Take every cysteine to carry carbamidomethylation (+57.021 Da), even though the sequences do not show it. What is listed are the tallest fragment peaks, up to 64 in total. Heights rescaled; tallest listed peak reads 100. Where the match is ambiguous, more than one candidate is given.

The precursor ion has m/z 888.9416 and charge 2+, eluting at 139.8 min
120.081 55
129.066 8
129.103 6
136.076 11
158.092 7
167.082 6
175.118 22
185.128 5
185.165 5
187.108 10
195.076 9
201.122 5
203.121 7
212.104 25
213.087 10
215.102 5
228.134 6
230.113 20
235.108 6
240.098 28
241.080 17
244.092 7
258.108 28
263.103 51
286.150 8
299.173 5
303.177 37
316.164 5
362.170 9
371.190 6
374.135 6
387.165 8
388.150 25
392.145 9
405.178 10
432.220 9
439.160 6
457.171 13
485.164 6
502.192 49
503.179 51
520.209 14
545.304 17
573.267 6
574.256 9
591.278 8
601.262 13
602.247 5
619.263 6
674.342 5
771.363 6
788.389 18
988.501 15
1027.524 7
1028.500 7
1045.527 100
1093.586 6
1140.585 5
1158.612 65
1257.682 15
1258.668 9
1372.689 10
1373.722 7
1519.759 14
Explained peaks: y1 +R (175.118) | y2 +Q (303.177) | y3 +E (432.220) | y4 +L (545.304) | y5 +E (674.342) | y6 +N (788.389) | y8 +TV (988.501) | y9 +G (1045.527) | y10 +I (1158.612) | y11 +V (1257.682) | y12 +D (1372.689) | y13 +F (1519.759) | b2 +QE (258.108) | b3 +F (405.178) | b4 +D (520.209) | b5 +V (619.263) | y1-NH3 (158.092) | y2-NH3 (286.150) | y9-H2O (1027.524) | y9-NH3 (1028.500) | y10-H2O (1140.585) | b2-H2O (240.098) | b2-NH3 (241.080) | b3-H2O (387.165) | b3-NH3 (388.150) | b4-H2O (502.192) | b4-NH3 (503.179) | b5-H2O (601.262) | b5-NH3 (602.247) | b7-H2O (771.363) | a2 (230.113) | a5 (591.278) | int DV-CO (187.108) | int TV (201.122) | int DV (215.102) | int FD-CO (235.108) | int NE (244.092) | int FD (263.103) | int FDV (362.170) | int LEQ (371.190) | int EFD-H2O (374.135) | int EFD (392.145) | imm F (120.081)
Best candidate: QEFDVIGTVNELEQR
ID confidence: 99%
Other possibilities: none in contention
Mods: none | Molecular formula: C76H121N21O28 | Monoisotopic mass: 1775.8690 Da | Error: -0.2 ppm | Matched intensity: 83% | Bond coverage: 12 of 14 | Residues whose order the peaks leave open: Q1-E2, T8-V9

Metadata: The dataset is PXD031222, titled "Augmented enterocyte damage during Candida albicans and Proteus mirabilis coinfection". Species listed for the study: Candida albicans and Proteus mirabilis HI4320. Experimental condition: strain: HI4320; medium: KBM cell culture medium; treatment: none (unconditioned medium); time: 5 h. Enzyme: trypsin. Mass spectrometer: Q Exactive HF.